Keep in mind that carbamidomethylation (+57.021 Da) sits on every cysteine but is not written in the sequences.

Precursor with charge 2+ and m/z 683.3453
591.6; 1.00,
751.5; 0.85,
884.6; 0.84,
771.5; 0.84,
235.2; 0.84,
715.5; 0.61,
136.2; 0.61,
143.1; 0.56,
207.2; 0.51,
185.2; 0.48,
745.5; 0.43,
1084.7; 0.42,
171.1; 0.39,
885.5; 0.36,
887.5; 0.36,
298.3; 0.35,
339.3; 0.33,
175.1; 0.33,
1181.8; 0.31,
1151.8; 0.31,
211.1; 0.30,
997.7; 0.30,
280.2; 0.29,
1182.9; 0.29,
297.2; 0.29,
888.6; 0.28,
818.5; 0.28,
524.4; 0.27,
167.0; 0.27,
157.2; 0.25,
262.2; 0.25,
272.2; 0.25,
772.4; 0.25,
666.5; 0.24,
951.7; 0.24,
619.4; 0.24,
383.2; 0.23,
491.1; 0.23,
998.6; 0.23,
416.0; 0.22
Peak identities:
157.2  a2+ or y1-H2O+
167.0  b2-H2O+
175.1  y1+
185.2  b2+
262.2  y2+
524.4  y4+
591.6  y10++
666.5  y5-H2O+
771.5  y6+
772.4  y6+ isotope
884.6  y7+
885.5  y7+ isotope
997.7  y8+
998.6  y8+ isotope
1084.7  y9+
1181.8  y10+
1182.9  y10+ isotope
Rank 1: LAPSILSCDFSR
Confidence: 0.99
PTMs: only the fixed ones | Elemental formula: C59H96N16O19S | Calculated monoisotopic mass: 1364.6758 Da | Mass error: +0.2 ppm | Matched intensity: 44% | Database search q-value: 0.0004 | Protein: Ribulose-phosphate 3-epimerase (rpe, Q9RUI5) | Observed mass: 1364.676 Da | Residues the ladder does not order: L1-A2, S7-C8, D9-F10

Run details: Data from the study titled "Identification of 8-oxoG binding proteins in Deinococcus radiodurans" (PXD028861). The biological source of the sample is Deinococcus radiodurans R1 = ATCC 13939 = DSM 20539. The study searches for proteins in Deinococcus radiodurans that preferentially bind RNA carrying the oxidative lesion 8-oxoG. Whole-cell lysates were pulled down with biotinylated RNA oligonucleotides carrying 8-oxoG or unmodified guanine, and the bound proteins were identified by LC-MS/MS and compared between the two baits. Digestion: trypsin. Fragmentation was done with HCD. Fragment tolerance: 0.5 m/z.